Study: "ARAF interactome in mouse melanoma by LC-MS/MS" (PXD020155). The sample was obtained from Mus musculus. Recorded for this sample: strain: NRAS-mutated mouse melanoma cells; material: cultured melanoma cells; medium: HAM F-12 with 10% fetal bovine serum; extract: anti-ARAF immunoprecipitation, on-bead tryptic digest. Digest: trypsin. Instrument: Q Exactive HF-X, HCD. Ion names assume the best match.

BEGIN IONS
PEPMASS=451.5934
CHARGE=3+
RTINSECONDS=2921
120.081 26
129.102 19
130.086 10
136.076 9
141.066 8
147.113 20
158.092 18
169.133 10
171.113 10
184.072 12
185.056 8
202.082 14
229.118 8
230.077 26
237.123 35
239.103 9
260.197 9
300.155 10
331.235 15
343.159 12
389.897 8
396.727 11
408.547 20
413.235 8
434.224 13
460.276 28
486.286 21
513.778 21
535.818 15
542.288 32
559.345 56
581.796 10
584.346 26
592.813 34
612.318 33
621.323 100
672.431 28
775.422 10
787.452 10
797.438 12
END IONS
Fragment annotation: 486.286: y8++ | 535.818: y9++ +V | 584.346: y10++ +P | 389.897: y10+++ | 158.092: a2
Candidates:
  NAPVSLPELTRR (0.90)
Molecular formula: C58H101N19O18
Monoisotopic mass: 1351.7572 Da
Mass error: +0.9 ppm
Explained intensity: 11%
Cleavages seen: 3 of 11
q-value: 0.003
Taxon: Mus musculus
Residues the ladder does not order: N1-A2, S5-R12
Probably mixed in: NDLVEALK, 2+, precursor 451.25. Ions: 147.113: y1 | 230.077: b2 | 260.197: y2 | 331.235: y3 | 343.159: b3 | 460.276: y4 | 559.345: y5 | 672.431: y6 | 787.452: y7